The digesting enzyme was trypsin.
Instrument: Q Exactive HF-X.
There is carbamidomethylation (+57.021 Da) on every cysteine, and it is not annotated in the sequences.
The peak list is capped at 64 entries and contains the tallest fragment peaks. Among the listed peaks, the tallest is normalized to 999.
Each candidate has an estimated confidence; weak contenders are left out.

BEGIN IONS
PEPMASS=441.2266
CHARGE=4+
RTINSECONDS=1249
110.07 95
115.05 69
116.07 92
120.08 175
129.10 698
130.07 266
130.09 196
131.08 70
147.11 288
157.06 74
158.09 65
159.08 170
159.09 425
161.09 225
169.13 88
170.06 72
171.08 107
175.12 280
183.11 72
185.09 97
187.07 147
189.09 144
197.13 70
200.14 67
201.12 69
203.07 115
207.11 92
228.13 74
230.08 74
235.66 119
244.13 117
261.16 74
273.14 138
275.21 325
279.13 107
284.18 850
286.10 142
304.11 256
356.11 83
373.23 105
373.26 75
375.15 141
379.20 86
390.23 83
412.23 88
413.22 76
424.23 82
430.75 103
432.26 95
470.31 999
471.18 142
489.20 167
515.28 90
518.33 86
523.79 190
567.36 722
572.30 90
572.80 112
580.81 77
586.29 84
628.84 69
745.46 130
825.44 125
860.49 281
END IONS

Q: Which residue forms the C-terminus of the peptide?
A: The residue is lysine (K).

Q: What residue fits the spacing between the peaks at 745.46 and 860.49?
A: Spacing 115.03 -> asparagine (N) with deamidation, residue mass 115.03.

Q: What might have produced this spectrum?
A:
1. TSDANINWN(deam)NLKDKK (confidence 98%)

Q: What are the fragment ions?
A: y1-H2O at 129.10, y1-NH3 at 130.09, y1 at 147.11, immonium W at 159.09, a2 at 161.09, b2-H2O at 171.08, b2 at 189.09, y2 at 275.21, b3-H2O at 286.10, b3 at 304.11, y6²⁺ at 373.23, b4 at 375.15, y3 at 390.23, y7²⁺ at 430.75, b5-H2O at 471.18, b5 at 489.20, y8-NH3²⁺ at 515.28, y4 at 518.33, y8²⁺ at 523.79, y9-NH3²⁺ at 572.30, y9-NH3²⁺+i at 572.80, y9²⁺ at 580.81, y10-NH3²⁺ at 628.84, y6 at 745.46, y7 at 860.49

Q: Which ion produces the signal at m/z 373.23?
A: m/z 373.23 is assigned as y6²⁺, that is, the last 6 residues (NLKDKK), charge 2+.

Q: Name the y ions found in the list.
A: y1, y2, y3, y4, y6, y7, y8 and y9.

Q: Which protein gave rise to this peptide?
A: Serotransferrin (TF, Q29443, Bos taurus), residues 457 to 471.